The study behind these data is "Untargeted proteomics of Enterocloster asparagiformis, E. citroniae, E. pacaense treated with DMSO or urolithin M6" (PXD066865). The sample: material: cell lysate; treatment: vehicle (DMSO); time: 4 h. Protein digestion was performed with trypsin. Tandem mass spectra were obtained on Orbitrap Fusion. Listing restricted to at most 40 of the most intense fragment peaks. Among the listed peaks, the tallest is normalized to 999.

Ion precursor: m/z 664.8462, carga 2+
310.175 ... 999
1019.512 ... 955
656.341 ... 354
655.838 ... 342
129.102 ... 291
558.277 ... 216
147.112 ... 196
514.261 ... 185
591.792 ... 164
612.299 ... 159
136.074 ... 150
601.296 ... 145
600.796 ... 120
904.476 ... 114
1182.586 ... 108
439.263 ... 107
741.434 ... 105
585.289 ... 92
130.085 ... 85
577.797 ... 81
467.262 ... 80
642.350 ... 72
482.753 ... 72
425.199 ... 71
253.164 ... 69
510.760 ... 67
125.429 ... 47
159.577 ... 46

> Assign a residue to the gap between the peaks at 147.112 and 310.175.
gap=163.063; residue=tyrosine (Y); residue mass=163.063

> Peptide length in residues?
A total of 10 residues.

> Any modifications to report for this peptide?
No, there is none to report.

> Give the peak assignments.
147.112 = y1 | 310.175 = y2 | 425.199 = y3 | 514.261 = b4 | 642.350 = b5 | 741.434 = b6 | 904.476 = b7 | 1019.512 = b8 | 1182.586 = b9 | 591.792 = b9^2+ | 129.102 = y1-H2O | 130.085 = y1-NH3 | 253.164 = b2-NH3 | 655.838 = prec-H2O^2+ | 656.341 = prec-NH3^2+ | 136.074 = imm Y

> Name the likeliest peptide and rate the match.
1. LREDKVYDYK - secure, 99%